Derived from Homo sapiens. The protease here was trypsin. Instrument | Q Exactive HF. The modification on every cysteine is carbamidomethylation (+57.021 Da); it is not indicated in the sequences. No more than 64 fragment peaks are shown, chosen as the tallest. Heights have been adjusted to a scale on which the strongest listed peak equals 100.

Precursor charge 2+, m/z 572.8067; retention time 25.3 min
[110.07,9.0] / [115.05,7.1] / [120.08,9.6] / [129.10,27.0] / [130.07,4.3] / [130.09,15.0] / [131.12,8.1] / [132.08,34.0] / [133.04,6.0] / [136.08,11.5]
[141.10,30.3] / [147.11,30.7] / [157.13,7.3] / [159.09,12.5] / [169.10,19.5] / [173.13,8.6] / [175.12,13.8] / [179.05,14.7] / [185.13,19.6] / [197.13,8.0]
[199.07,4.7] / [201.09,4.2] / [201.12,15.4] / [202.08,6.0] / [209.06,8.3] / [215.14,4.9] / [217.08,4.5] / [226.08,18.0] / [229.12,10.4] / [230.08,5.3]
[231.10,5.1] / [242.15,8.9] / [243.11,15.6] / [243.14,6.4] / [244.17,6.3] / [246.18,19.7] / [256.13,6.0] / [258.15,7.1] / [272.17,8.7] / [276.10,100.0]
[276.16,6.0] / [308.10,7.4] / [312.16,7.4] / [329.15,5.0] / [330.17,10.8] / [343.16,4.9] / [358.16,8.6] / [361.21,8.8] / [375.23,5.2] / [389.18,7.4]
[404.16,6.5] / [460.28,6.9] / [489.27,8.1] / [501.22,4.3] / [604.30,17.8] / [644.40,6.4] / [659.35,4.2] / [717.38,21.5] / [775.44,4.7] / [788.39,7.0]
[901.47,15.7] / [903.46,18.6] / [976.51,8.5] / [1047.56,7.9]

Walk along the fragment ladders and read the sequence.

Given a precursor m/z of 572.8067 and a charge of 2+, the neutral mass equals 1143.599 Da.

Here is the y series, read from the C-terminus and starting from water plus a proton (19.018):
y1 147.11: +128.09 = K
y2 246.18: +99.07 = V
y3 361.21: +115.03 = D
y4 460.28: +99.07 = V
y6 644.40: +184.12 = a gap that could be A + L/I
y7 775.44: +131.04 = M
y9 976.51: +201.07 = a gap that could be N + S
y10 1047.56: +71.05 = A
From the last y ion up to MH+: 97.05 = P

Starting from a proton (1.007), the b series reads from the N-terminus:
b2 169.10: +168.09 = a gap that could be A + P
b3 256.13: +87.03 = S
b5 501.22: +245.09 = a gap that could be M + N

b 256.13 plus y 775.44 differs from the neutral mass plus two protons by 114.04 = N

That gives PASNM[184.12 Da]VDVK; these steps do not settle the rest.

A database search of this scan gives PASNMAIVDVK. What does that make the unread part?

- AI: calculated 184.121, observed 184.12
Its calculated mass is 1143.596 Da, and the precursor gives 1143.599.

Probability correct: 0.99
Peak assignments: 147.11 y1, 141.10 a2, 129.10 y1-H2O, 246.18 y2, 169.10 b2, 130.09 y1-NH3, 361.21 y3, 976.51 y9, 1047.56 y10, 460.28 y4, 404.16 int. ASNM, 644.40 y6, 256.13 b3, 775.44 y7, 501.22 b5